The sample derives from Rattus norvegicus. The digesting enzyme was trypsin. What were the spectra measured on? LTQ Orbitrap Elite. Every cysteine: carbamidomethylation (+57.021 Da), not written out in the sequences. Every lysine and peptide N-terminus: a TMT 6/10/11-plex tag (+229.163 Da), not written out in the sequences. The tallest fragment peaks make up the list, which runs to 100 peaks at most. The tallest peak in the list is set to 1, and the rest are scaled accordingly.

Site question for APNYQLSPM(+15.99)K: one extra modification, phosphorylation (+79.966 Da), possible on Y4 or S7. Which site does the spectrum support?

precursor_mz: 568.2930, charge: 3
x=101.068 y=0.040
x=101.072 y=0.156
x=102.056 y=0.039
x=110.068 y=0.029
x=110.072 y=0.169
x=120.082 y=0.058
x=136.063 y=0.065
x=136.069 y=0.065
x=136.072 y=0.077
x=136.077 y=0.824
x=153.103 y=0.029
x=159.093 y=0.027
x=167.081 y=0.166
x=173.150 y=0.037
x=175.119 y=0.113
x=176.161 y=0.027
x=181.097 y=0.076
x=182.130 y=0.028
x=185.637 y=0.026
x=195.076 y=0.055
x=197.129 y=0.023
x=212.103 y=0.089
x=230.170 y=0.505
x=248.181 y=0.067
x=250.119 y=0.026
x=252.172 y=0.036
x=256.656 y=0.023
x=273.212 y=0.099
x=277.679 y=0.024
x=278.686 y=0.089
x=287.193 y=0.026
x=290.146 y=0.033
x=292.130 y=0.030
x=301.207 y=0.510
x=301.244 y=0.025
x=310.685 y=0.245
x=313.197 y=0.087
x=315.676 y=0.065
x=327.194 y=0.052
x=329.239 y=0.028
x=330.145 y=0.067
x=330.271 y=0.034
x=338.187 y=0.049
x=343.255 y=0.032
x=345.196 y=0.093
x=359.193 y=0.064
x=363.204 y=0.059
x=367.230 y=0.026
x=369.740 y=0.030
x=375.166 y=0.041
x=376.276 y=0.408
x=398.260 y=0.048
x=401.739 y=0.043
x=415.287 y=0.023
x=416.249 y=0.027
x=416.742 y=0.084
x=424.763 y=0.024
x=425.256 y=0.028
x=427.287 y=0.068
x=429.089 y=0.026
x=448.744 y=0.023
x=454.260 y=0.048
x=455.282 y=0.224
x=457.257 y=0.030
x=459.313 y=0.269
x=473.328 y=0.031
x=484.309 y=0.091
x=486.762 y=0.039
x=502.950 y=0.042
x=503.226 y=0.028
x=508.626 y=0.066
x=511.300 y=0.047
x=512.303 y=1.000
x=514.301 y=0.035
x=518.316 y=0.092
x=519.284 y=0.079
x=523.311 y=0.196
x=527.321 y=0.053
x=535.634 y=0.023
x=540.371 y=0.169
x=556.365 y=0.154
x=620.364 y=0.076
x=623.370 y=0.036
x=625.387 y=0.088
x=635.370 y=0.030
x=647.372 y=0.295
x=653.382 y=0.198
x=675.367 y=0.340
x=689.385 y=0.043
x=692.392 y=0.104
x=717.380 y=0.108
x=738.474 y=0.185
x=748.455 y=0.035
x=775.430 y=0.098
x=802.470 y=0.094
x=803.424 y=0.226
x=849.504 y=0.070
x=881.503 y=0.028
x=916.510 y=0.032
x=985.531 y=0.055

Answer: S7 (APNYQLS(+79.97)PM(+15.99)K). b4 at 675.367, b5 at 803.424 and b6 at 916.510 can be explained by S7 but not by Y4.

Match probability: 0.99
Annotation: 376.276 (y1 +K); 523.311 (y2 +M(+15.99)); 620.364 (y3 +P); 310.685 (y3++); 301.207 (b1 +A); 398.260 (b2 +P); 512.303 (b3 +N); 675.367 (b4 +Y); 803.424 (b5 +Q); 916.510 (b6 +L); 459.313 (y2-CH4SO); 556.365 (y3-CH4SO); 278.686 (y3-CH4SO++); 689.385 (y4-H3PO4); 345.196 (y4-H3PO4++); 802.470 (y5-H3PO4); 401.739 (y5-H3PO4++); 985.531 (b7-H3PO4); 273.212 (a1); 484.309 (a3); 647.372 (a4); 775.430 (a5); 535.634 (parent-H3PO4+++); 212.103 (internal-PN); 292.130 (internal-YQ); 375.166 (internal-PNY); 503.226 (internal-PNYQ); 101.072 (immonium Q); 136.077 (immonium Y); 230.170 (cleaved tag)